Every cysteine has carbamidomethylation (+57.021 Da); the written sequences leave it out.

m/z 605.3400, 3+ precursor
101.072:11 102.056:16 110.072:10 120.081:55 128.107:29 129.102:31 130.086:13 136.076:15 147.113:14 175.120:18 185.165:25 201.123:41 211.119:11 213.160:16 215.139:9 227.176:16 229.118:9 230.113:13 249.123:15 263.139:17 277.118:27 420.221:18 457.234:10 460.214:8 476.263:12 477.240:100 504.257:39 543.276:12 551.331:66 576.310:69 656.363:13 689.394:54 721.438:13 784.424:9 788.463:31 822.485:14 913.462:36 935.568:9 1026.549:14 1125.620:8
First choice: LDKGQ[+0.9840]IQEIVLVGGSTR (prob. 99%)
Calculated mass: 1812.9945 Da; Precursor error: +2.0 ppm; Bonds covered: 11 of 16; Protein: Heat shock-related 70 kDa protein 2 (HSPA2, P54652); Location: 329-345; Protein's organism: Homo sapiens; Neutral mass: 1812.998 Da; Residues the ladder does not order: L1-D2, K3-Q5, G14-T16
Assigned peaks: 101.07 (immonium Q); 102.06 (immonium E); 175.12 (y1+); 185.17 (int IV-CO); 201.12 (a2+); 213.16 (int IV); 229.12 (b2+); 263.14 (b5-H2O++); 420.22 (y4+); 457.23 (b8++); 460.21 (y5-NH3+); 477.24 (y5+); 543.28 (b5+); 576.31 (y6+); 656.36 (b6+); 689.39 (y7+); 784.42 (b7+); 788.46 (y8+); 913.46 (b8+); 1026.55 (b9+); 1125.62 (b10+)

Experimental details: Organism: Homo sapiens. The enzyme used for digestion was trypsin. Fragmentation used: HCD.